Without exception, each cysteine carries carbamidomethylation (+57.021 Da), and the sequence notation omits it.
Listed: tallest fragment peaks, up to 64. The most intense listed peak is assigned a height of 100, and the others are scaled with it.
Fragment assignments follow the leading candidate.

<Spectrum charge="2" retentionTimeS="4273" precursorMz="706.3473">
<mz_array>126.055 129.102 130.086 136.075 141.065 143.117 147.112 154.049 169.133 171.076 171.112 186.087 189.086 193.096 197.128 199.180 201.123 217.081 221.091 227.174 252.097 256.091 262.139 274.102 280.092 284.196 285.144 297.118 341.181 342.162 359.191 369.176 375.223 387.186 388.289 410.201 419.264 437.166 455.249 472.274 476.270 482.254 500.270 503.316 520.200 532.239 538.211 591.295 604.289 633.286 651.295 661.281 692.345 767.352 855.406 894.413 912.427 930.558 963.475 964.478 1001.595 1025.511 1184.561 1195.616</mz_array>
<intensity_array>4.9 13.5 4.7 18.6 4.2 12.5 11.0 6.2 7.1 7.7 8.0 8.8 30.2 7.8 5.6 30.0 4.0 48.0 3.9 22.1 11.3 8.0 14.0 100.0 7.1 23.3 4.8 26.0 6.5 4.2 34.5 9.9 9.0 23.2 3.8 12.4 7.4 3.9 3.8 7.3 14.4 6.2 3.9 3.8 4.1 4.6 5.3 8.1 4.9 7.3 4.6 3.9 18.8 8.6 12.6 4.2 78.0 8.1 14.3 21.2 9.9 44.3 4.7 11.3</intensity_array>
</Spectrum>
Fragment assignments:
129.102 y1-H2O
130.086 y1-NH3
136.075 imm Y
143.117 int(GL-CO)
147.112 y1
171.112 int(GL)
189.086 a2
193.096 int(GY-CO)
199.180 int(LL-CO)
217.081 b2
221.091 int(GY)
227.174 int(LL)
256.091 b3-H2O
262.139 y2
274.102 b3
284.196 int(GLL)
359.191 a4
369.176 b4-H2O
375.223 y3
387.186 b4
437.166 int(GYTD)
472.274 a5
476.270 y4
500.270 b5
591.295 y5
692.345 y6
855.406 y7
894.413 y8-H2O
912.427 y8
1025.511 y9
1195.616 y11
Peptide call: SEGLLGYTDTIDK
Assignment confidence: 99%
Mods: none; Elemental formula: C61H98N14O24; Calculated mass: 1410.6878 Da; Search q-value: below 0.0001; Protein match: Glutamate synthase [NADH] (GLT1, Q12680); Taxon: Saccharomyces cerevisiae

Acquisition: The sample was taken from Saccharomyces cerevisiae. Recorded for this sample: strain: S288c (ATCC 204508); material: tryptic digest of whole cells with spiked-in protein digests; spike-in mixture: sample 1. The enzyme used for digestion was trypsin. MS2 spectra: HCD, acquired on Q Exactive.